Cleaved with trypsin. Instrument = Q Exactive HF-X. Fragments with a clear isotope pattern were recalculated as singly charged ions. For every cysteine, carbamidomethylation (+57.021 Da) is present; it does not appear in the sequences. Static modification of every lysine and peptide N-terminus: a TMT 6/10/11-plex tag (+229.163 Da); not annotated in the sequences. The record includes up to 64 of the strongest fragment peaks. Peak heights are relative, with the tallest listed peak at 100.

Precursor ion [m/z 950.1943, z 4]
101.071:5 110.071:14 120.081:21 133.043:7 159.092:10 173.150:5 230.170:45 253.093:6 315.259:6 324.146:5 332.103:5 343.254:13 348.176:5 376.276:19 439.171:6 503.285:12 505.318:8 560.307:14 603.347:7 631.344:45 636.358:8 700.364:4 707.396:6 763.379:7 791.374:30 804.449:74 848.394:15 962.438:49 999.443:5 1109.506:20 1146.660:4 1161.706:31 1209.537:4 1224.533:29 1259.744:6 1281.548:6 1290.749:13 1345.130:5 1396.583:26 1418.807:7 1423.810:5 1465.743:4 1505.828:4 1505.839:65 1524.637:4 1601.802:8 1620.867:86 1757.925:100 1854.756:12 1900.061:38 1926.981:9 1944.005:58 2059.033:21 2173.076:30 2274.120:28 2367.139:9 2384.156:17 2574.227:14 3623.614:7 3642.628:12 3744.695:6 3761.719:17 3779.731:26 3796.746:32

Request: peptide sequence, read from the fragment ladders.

For precursor m/z 950.1943 and charge 4+: neutral mass 3796.748 Da.

Series: y; read from: C-terminus; start: water plus a proton (19.018):
y1 376.276: +357.258 = K(+229.16)
y2 505.318: +129.042 = E
y3 636.358: +131.040 = M
y4 707.396: +71.038 = A
y5 804.449: +97.053 = P
y6 1161.706: +357.257 = K(+229.16)
y7 1290.749: +129.043 = E
y8 1418.807: +128.058 = Q
y9 1505.839: +87.032 = S
y10 1620.867: +115.028 = D
y11 1757.925: +137.058 = H
y12 1944.005: +186.080 = W
y13 2059.033: +115.028 = D
y14 2173.076: +114.043 = N
y15 2274.120: +101.044 = T
y 2574.227: +300.107 = a gap that may be H + Y, or N + W (this step gives no order)
From the final y ion to the full peptide (MH+): 1223.53 = a stretch of undetermined residues

b series from the N-terminal end, starting value H+ (1.007):
b1 343.254: +342.247 = L/I with the terminal +229.16
b2 503.285: +160.031 = C(+57.02)
b3 560.307: +57.022 = G
b4 631.344: +71.037 = A
b5 791.374: +160.030 = C(+57.02)
b6 848.394: +57.020 = G
b7 962.438: +114.044 = N
b8 1109.506: +147.068 = F
b9 1224.533: +115.027 = D
b10 1281.548: +57.015 = G
b11 1396.583: +115.035 = D
b12 1524.637: +128.054 = Q
b 1854.756: +330.119 = a stretch of undetermined residues

The peptide comes out as LCGACGNFDGDQTNDWHDSQEKPAMEK, calculated mass 3796.749 Da. The steps do not tell L from I, so the letters chosen there are not shown by the ladders.

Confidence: 99%
What each peak is: 376.276: y1+; 505.318: y2+; 636.358: y3+; 707.396: y4+; 804.449: y5+; 1161.706: y6+; 1290.749: y7+; 1418.807: y8+; 1505.839: y9+; 1620.867: y10+; 1757.925: y11+; 1944.005: y12+; 2059.033: y13+; 2173.076: y14+; 2274.120: y15+; 2574.227: y18+; 1345.130: y19++; 343.254: b1+; 503.285: b2+; 560.307: b3+; 631.344: b4+; 791.374: b5+; 848.394: b6+; 962.438: b7+; 1109.506: b8+; 1224.533: b9+; 1281.548: b10+; 1396.583: b11+; 1524.637: b12+; 1854.756: b15+; 1926.981: y12-NH3+; 2384.156: y16-H2O+; 315.259: a1+; 603.347: a4+; 763.379: a5+; 253.093: int. HD; 324.146: int. WH; 332.103: int. CGN; 439.171: int. DWH; 101.071: imm(Q); 110.071: imm(H); 120.081: imm(F); 133.043: imm(C(cam)); 159.092: imm(W); 230.170: intact tag